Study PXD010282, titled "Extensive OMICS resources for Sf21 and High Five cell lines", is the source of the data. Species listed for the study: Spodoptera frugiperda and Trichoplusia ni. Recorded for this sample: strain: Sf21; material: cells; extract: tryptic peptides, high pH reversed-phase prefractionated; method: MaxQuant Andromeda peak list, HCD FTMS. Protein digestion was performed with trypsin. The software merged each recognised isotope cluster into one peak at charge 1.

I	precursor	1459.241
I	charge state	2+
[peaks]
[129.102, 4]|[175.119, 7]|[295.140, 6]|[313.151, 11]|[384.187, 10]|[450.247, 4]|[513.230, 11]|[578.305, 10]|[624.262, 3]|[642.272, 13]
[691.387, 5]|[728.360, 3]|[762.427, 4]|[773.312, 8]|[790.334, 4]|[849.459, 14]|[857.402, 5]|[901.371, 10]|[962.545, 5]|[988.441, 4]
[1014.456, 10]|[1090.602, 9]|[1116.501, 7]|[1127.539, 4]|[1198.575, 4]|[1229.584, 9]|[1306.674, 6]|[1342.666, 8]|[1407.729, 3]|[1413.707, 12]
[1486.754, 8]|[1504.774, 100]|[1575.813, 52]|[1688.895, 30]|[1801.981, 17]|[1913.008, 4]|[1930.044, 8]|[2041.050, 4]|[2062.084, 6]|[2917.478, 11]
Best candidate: SKPSQAEEMQLLAPTSEQISAIQQFR (prob. 0.99)
Modified residues: none
Share of listed intensity explained: 88%
Bond coverage: 17 of 25
Annotation: 175.119 (y1), 450.247 (y3), 578.305 (y4), 691.387 (y5), 762.427 (y6), 849.459 (y7), 962.545 (y8), 1090.602 (y9), 1306.674 (y11), 1407.729 (y12), 1504.774 (y13), 1575.813 (y14), 1688.895 (y15), 1801.981 (y16), 1930.044 (y17), 728.360 (b7), 857.402 (b8), 988.441 (b9), 1116.501 (b10), 1229.584 (b11), 1342.666 (b12), 1413.707 (b13), 1486.754 (y13-H2O), 1913.008 (y17-NH3), 2917.478 (precursor), 295.140 (int PSQ-H2O), 313.151 (int PSQ), 384.187 (int PSQA), 513.230 (int PSQAE), 642.272 (int PSQAEE)